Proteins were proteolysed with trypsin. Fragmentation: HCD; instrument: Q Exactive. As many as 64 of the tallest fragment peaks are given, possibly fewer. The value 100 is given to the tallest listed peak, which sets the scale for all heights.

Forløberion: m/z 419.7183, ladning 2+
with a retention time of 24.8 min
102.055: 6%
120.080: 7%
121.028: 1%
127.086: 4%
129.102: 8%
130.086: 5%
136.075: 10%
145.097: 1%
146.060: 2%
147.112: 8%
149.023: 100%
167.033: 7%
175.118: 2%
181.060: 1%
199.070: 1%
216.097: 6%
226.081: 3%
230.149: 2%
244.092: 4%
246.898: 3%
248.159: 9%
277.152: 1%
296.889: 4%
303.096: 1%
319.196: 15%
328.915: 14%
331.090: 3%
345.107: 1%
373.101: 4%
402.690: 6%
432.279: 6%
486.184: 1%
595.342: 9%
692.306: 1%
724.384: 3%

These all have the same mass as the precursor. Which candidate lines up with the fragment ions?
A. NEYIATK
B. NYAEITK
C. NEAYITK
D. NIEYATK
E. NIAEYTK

NEYIATK, choice A. Matched b and y ions per candidate: 7 for A, 3 for B, 5 for C, 4 for D and 3 for E.

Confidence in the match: secure
Identified fragments:
ion	m/z
y3	319.196
Y immonium	136.075
y5	595.342
y2	248.159
y1	147.112
y1-H2O	129.102
a2	216.097
y4	432.279
E immonium	102.055
y1-NH3	130.086
b2	244.092
b2-H2O	226.081
y6	724.384
y2-H2O	230.149